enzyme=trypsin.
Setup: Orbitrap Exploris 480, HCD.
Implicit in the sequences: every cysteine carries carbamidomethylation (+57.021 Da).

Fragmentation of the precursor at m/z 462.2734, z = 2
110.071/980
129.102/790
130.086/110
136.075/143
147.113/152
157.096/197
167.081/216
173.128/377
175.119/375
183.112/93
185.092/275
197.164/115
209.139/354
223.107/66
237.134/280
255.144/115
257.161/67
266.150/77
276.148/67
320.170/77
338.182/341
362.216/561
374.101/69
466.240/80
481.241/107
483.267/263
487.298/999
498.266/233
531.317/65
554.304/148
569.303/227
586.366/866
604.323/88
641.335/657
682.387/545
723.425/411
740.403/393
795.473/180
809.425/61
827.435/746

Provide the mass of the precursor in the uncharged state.
First m/z − 1.00728, then × 2: 922.532 Da.

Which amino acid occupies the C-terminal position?
R, arginine.

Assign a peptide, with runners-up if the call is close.
TVHVGGVVR, probability 99%

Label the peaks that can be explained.
487.298: y_5 | 110.071: immonium H | 586.366: y_6 | 129.102: int. VG-CO | 362.216: y_7++ | 723.425: y_7 | 173.128: a_2 | 175.119: y_1 | 209.139: int. VH-CO | 338.182: b_3 | 237.134: int. VH | 157.096: int. VG | 183.112: b_2-H2O | 320.170: b_3-H2O | 257.161: y_2-NH3 | 276.148: b_6++

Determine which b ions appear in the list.
b3 and b6.

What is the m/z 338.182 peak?
m/z 338.182 is labelled b_3, which refers to the first 3 residues (TVH), charge 1+.

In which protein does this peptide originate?
Ribosome biogenesis protein BOP1 (Bop1, P97452), residues 436 to 444.